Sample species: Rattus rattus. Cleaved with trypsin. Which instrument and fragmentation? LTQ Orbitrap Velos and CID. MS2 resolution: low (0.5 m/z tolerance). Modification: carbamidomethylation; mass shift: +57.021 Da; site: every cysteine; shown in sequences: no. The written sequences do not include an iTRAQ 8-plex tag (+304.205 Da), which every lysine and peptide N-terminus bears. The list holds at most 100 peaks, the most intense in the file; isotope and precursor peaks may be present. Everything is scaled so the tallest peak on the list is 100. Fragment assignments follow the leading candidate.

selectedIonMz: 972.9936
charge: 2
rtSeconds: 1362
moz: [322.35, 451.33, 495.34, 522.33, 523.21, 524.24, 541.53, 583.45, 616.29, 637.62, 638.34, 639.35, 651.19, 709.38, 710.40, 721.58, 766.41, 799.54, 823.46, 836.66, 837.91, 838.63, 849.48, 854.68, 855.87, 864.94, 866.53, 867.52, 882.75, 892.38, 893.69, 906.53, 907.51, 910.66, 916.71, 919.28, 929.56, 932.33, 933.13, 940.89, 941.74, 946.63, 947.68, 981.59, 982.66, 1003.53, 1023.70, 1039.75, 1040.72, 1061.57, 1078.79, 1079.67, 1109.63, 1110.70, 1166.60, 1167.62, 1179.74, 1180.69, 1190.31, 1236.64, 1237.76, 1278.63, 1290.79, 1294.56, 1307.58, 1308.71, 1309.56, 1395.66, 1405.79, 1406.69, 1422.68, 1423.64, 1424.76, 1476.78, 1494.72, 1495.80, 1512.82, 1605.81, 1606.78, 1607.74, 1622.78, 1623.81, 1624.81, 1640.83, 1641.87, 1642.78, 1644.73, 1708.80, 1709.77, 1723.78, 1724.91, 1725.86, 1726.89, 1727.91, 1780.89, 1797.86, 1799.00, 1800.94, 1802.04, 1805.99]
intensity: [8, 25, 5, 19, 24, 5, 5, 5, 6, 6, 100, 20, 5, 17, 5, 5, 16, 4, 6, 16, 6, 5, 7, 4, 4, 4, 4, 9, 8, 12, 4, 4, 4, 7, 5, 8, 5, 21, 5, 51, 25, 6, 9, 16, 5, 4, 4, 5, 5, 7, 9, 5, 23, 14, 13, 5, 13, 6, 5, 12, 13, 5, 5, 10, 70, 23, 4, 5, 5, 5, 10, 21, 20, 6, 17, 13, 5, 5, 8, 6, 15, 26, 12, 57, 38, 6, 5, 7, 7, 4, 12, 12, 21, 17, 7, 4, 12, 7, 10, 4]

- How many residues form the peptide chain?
  12 residues in total.

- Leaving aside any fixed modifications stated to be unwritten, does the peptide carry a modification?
  Yes, this peptide carries dioxidation on W1.

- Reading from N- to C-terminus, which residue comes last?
  Lysine (K)

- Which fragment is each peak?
    451.33 y1
  522.33 y2
  836.66 y5
  1078.79 y7
  1179.74 y8
  1236.64 y9
  1307.58 y10
  1422.68 y11
  523.21 b1
  638.34 b2
  709.38 b3
  766.41 b4
  867.52 b5
  981.59 b6
  1109.63 b7
  1166.60 b8
  1294.56 b9
  1423.64 b10
  1494.72 b11
  946.63 y6-H2O
  1061.57 y7-NH3
  849.48 b5-H2O
  1406.69 b10-NH3
  1476.78 b11-H2O
  495.34 a1
  1395.66 a10
  524.24 b1+i
  639.35 b2+i
  710.40 b3+i
  982.66 b6+i
  1079.67 y7+i
  1110.70 b7+i
  1167.62 b8+i
  1180.69 y8+i
  1308.71 y10+i
  1424.76 b10+i
  1495.80 b11+i

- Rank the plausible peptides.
  W[Dioxidation]DAGTNQGQEAK
How sure: very likely, 90%

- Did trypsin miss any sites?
  Count: 0.